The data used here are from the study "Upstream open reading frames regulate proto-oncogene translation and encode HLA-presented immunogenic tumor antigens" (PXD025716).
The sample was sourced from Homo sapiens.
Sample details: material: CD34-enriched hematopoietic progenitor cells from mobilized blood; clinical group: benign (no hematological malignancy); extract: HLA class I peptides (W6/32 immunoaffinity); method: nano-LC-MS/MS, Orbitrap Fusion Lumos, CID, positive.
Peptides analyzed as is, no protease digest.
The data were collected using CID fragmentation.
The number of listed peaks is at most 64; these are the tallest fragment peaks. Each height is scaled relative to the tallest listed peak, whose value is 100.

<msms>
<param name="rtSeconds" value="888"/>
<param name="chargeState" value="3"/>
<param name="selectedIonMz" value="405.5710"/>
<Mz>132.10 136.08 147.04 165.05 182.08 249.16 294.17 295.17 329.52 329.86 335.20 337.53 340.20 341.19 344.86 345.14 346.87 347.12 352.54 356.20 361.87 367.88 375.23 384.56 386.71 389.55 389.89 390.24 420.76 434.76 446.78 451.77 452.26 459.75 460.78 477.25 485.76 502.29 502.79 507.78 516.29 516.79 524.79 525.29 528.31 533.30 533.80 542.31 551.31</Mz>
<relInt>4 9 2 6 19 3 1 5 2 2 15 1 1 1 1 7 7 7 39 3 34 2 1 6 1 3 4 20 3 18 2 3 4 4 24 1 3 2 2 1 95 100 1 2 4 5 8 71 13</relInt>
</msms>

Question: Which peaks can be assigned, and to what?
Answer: 132.10 y1 +L; 295.17 y2 +Y; 294.17 b2 +HR; 340.20 b5²⁺ +KEK; 460.78 b7²⁺ +QL; 542.31 b8²⁺ +Y; 390.24 y3-H2O; 451.77 b7-H2O²⁺; 452.26 b7-NH3²⁺; 533.80 b8-NH3²⁺; 136.08 imm(Y)

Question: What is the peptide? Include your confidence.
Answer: {"HRKEKQLYL": 0.99}

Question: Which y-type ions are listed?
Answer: y1 and y2.